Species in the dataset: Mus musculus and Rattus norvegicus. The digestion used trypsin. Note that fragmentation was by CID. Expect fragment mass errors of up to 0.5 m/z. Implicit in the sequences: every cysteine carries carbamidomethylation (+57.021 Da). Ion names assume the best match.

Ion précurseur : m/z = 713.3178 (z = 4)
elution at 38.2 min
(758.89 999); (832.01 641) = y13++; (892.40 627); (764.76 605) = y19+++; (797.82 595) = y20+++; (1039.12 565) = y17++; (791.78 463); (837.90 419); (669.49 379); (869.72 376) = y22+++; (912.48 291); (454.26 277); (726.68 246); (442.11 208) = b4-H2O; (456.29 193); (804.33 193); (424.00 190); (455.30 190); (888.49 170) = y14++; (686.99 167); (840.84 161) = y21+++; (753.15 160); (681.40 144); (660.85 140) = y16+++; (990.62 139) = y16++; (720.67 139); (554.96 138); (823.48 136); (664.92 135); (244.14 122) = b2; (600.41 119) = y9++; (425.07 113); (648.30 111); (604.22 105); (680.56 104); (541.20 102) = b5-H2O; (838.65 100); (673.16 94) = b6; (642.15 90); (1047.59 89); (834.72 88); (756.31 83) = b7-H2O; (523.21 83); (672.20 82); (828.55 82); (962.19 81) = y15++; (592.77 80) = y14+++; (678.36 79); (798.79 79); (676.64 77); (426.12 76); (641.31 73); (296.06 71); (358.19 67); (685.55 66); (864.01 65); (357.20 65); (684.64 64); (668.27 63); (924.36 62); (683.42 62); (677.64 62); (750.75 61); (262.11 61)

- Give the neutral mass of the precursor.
  Multiplying (m/z − 1.00728) by 4 gives a neutral mass of 2849.242 Da.

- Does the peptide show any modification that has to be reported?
  Nope.

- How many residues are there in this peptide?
  Number of residues: 24.

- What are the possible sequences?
  ENSEVNTPGFLPNHDHSEQYEHNR - almost certain, 99%

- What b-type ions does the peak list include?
  b2 and b6.

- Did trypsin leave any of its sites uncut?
  No.

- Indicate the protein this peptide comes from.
  Zinc transporter ZIP10 (Slc39a10, Q6P5F6, Mus musculus), residues 242 to 265.